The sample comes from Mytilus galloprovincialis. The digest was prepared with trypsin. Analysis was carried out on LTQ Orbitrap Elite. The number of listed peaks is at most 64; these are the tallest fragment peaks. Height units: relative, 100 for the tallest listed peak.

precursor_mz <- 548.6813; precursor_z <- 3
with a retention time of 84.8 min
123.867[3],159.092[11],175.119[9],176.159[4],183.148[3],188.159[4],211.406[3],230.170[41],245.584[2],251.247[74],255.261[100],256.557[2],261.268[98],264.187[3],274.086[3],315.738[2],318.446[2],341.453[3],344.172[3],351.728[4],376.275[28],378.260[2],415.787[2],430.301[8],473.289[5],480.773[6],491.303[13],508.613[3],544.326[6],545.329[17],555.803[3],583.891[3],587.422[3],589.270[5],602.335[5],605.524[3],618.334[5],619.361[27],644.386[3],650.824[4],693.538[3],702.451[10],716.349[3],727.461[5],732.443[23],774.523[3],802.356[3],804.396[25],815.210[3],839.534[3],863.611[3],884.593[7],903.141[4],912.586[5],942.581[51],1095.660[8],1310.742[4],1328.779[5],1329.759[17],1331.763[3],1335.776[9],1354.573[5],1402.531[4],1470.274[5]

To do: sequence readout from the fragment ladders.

With a charge of 3+, the precursor at m/z 548.6813 amounts to 1643.022 Da as a neutral molecule.

Start at 19.018 (water plus a proton) and follow the y series from the C-terminus:
y1 376.275: +357.257 = K(+229.16)
y2 491.303: +115.028 = D
y3 619.361: +128.058 = Q
y4 732.443: +113.082 = L/I
y6 942.581: +210.138 = a gap that could be L/I + P
MH+ - last y ion: 701.45 = a gap that could be D + K(+229.16), after taking off the terminal +229.16

The b-ion series, read from the N-terminus, with a start of 1.007 (one proton):
b1 587.422: +586.415 = K(+229.16) with the terminal +229.16
b2 702.451: +115.029 = D
b4 912.586: +210.135 = a gap that could be L/I + P

These singly charged ions give only part of the sequence: [+229.1629]-K[+229.1629]D<210.135>LQDK[+229.1629]. L = Leu or Ile.

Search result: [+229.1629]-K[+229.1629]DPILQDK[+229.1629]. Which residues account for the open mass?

- PI: calculated 210.137, observed 210.135
Whole peptide: calculated 1643.023 Da, measured 1643.022.

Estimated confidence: firm, 99%
Interpreted peaks: y6 (942.581), whole tag (230.170), y1 (376.275), y3 (619.361), y4 (732.443), y2 (491.303), b2 (702.451), a4 (884.593), b4 (912.586), y2-H2O (473.289), y3-NH3 (602.335), b2^2 (351.728), b1 (587.422)